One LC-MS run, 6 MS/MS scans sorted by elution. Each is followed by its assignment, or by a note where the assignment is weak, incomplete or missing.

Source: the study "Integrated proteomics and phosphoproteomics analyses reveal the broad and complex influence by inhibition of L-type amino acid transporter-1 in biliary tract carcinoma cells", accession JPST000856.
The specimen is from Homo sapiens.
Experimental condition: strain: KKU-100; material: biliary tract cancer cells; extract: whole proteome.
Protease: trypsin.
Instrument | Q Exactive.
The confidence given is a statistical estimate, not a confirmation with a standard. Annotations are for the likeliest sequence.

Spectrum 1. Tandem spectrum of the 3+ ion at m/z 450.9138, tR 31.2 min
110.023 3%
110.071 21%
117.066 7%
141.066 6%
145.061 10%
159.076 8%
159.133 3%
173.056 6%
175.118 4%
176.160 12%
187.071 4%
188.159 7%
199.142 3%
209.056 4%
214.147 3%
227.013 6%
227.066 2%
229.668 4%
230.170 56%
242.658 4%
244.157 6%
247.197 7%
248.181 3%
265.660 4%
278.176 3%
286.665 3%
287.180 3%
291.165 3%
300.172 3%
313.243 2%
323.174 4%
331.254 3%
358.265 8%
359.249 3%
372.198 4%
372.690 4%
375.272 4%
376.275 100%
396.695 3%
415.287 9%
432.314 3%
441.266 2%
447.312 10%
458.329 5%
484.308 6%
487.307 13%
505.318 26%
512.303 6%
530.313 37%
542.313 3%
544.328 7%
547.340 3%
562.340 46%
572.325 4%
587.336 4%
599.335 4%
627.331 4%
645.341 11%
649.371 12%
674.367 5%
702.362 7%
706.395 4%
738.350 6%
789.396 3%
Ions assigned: 117.066 (internal GS-CO); 145.061 (internal GS); 159.076 (internal GE-CO); 173.056 (internal GD); 187.071 (internal GE); 199.142 (b2-H2O 2+); 230.170 (tag ion); 244.157 (y2-H2O 2+); 265.660 (b3 2+); 323.174 (b4 2+); 358.265 (b1); 359.249 (y1-NH3); 376.275 (y1); 415.287 (b2); 487.307 (y2-H2O); 505.318 (y2); 512.303 (b3-H2O); 530.313 (b3); 544.328 (y3-H2O); 562.340 (y3); 627.331 (b4-H2O); 645.341 (b4); 649.371 (y4); 674.367 (a5); 702.362 (b5); 706.395 (y5); 789.396 (b6)
Top hit: (+229.16)-KGDDGSGEK(+229.16)
Confidence: 0.50
Other candidates: K(+229.16)GDDGSGEK(+229.16), probability 0.50
Localization is not certain.
Observed mass: 1349.720 Da

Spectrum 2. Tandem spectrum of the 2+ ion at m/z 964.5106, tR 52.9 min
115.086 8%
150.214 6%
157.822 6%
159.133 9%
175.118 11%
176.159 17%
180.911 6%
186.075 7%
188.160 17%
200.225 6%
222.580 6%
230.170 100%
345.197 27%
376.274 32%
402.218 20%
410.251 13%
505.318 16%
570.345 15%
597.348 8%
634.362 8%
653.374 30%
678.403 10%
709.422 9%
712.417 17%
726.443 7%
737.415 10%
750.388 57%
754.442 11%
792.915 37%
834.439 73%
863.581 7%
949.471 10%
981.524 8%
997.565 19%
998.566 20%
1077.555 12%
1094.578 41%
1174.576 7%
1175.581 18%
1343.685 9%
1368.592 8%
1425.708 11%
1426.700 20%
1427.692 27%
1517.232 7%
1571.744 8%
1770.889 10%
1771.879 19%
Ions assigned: 230.170 (tag ion); 345.197 (b1); 376.274 (y1); 402.218 (b2); 410.251 (internal GPVR); 505.318 (y2); 634.362 (y3); 726.443 (a5); 737.415 (b5-NH3); 754.442 (b5); 834.439 (y5); 949.471 (y6); 1077.555 (b8-NH3); 1094.578 (b8); 1174.576 (y8)
Top hit: (+229.16)-DGPVRPQN(+0.98)AEEEK(+229.16)
Confidence: 0.99
Mods: a TMT 6/10/11-plex tag on the N-terminus, deamidation on N8 and a TMT 6/10/11-plex tag on K13
Mass error: +0.7 ppm
Matched intensity: 45%
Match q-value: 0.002
Observed mass: 1927.007 Da

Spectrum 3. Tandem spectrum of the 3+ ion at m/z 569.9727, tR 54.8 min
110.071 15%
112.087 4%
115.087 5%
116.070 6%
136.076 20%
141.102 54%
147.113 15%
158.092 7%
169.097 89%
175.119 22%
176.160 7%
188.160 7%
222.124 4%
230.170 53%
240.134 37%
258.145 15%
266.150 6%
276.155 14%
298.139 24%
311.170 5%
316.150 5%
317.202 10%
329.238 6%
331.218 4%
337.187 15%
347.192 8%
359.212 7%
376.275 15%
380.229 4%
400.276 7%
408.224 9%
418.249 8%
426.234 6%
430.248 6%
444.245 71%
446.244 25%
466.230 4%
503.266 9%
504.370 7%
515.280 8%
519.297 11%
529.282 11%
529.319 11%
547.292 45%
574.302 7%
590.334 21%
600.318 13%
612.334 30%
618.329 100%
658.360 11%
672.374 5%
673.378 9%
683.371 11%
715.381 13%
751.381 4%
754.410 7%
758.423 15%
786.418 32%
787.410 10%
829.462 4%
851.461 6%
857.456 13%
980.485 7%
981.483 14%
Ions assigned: 110.071 (imm(H)); 112.087 (imm(R-NH3)); 158.092 (y1-NH3); 175.119 (y1); 230.170 (tag ion); 331.218 (a1); 359.212 (b1); 418.249 (a2); 446.244 (b2); 574.302 (y9-H2O 2+); 658.360 (y5); 787.410 (y6)
Top hit: (+229.16)-ESPQLHERETPR
Confidence: 0.20
Other candidates: (+229.16)-DSVSPLEPPT(+79.97)K(+229.16), probability 0.15; something else, probability 0.65
The fragments do not clearly separate these candidates.
Observed mass: 1706.896 Da

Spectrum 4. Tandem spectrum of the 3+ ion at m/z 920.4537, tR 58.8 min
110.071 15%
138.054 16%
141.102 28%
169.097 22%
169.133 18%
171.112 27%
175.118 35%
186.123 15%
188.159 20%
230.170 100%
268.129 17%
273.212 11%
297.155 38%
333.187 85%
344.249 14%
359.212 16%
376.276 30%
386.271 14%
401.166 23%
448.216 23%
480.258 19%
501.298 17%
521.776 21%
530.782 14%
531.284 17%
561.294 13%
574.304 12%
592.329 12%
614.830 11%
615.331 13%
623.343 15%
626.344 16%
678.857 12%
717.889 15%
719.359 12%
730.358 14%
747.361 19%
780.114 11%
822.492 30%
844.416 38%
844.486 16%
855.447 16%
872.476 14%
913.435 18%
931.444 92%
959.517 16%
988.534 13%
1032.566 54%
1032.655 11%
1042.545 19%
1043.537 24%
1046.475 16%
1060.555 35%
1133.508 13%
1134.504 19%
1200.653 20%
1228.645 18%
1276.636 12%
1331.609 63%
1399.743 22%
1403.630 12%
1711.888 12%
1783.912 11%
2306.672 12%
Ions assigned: 141.102 (internal PA-CO); 169.097 (internal PA); 171.112 (internal VA); 175.118 (y1); 230.170 (tag ion); 297.155 (internal PAQ); 333.187 (y3); 386.271 (b1); 401.166 (internal PTSD); 448.216 (y4); 480.258 (b8 2+); 501.298 (b2); 521.776 (b9-H2O 2+); 530.782 (b9 2+); 531.284 (b9 2+ 13C); 614.830 (b11 2+); 615.331 (b11 2+ 13C); 626.344 (b4-NH3); 678.857 (b12 2+); 747.361 (y7); 844.416 (y8); 844.486 (a7); 855.447 (b7-NH3); 872.476 (b7); 913.435 (y9-H2O); 931.444 (y9); 959.517 (b8); 1032.566 (a9); 1042.545 (b9-H2O); 1043.537 (b9-NH3); 1046.475 (y10); 1060.555 (b9); 1133.508 (y11); 1134.504 (y11 13C); 1200.653 (a11); 1228.645 (b11); 1331.609 (y13)
Top hit: (+229.16)-RDAAASASTPAQAPTSDSPVAEDASR via the M+1 peak
Confidence: 0.99
Mods: a TMT 6/10/11-plex tag on the N-terminus
Matched intensity: 72%
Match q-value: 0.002
Observed mass: 2758.339 Da (M+1 peak)

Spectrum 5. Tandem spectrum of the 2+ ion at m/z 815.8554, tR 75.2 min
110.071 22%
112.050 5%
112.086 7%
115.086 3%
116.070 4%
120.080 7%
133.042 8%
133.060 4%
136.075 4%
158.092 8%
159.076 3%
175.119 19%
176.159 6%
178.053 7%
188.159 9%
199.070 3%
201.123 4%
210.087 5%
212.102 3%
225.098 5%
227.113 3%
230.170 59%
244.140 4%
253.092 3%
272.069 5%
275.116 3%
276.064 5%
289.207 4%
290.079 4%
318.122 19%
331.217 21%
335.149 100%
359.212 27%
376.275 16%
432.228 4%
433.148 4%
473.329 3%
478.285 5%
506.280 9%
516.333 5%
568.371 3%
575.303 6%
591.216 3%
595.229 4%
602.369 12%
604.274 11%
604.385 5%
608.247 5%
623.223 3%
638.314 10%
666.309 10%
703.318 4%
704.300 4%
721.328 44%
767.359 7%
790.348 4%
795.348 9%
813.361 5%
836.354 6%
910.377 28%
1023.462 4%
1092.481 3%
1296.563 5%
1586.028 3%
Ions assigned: 112.086 (imm(R-NH3)); 120.080 (imm(F)); 133.042 (imm(C(cam))); 158.092 (y1-NH3); 159.076 (internal SA); 175.119 (y1); 201.123 (internal LS); 230.170 (tag ion); 272.069 (internal C(+57.02)E-H2O); 276.064 (internal DC(+57.02)); 290.079 (internal C(+57.02)E); 318.122 (y2-NH3); 331.217 (a1); 335.149 (y2); 359.212 (b1); 433.148 (y3-NH3); 478.285 (a2); 506.280 (b2); 591.216 (y5-NH3); 608.247 (y5); 638.314 (a3); 666.309 (b3); 703.318 (y6-H2O); 704.300 (y6-NH3); 721.328 (y6); 767.359 (a4); 795.348 (b4); 836.354 (y7); 910.377 (b5); 1023.462 (b6); 1092.481 (b7-H2O); 1296.563 (b9)
Top hit: (+229.16)-EFC(+57.02)EN(+0.98)LSADC(+57.02)R
Confidence: 0.99
Mods: a TMT 6/10/11-plex tag on the N-terminus, carbamidomethylation on C3, deamidation on N5 and carbamidomethylation on C10
Mass error: -0.2 ppm
Matched intensity: 72%
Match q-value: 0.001
Observed mass: 1629.696 Da

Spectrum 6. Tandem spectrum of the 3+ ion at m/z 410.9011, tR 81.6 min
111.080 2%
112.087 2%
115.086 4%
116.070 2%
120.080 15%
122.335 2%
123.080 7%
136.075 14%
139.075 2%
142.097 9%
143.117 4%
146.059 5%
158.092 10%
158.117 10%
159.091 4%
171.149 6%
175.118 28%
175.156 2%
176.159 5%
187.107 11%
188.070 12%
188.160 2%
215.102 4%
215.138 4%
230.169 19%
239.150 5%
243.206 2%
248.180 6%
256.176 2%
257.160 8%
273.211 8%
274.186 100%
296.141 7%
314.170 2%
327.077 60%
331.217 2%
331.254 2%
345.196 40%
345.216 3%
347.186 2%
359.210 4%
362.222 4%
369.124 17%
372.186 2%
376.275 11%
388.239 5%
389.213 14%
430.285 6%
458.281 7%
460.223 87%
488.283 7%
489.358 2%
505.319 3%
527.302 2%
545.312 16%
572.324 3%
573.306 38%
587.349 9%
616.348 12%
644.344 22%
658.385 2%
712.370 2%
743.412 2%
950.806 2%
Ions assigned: 112.087 (imm(R-NH3)); 158.092 (y1-NH3); 175.118 (y1); 187.107 (internal VD-CO); 215.102 (internal VD); 230.169 (tag ion); 256.176 (y2-H2O); 257.160 (y2-NH3); 274.186 (y2); 314.170 (internal VVD); 345.196 (b1); 372.186 (y3-NH3); 389.213 (y3); 460.223 (b2); 488.283 (y4); 545.312 (a3); 573.306 (b3); 587.349 (y5); 616.348 (a4); 644.344 (b4); 658.385 (y6); 743.412 (b5)
Top hit: (+229.16)-N(+0.98)DLAVVDVR
Confidence: 0.99
Mods: a TMT 6/10/11-plex tag on the N-terminus and deamidation on N1
Mass error: -0.3 ppm
Matched intensity: 62%
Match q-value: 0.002
Observed mass: 1229.681 Da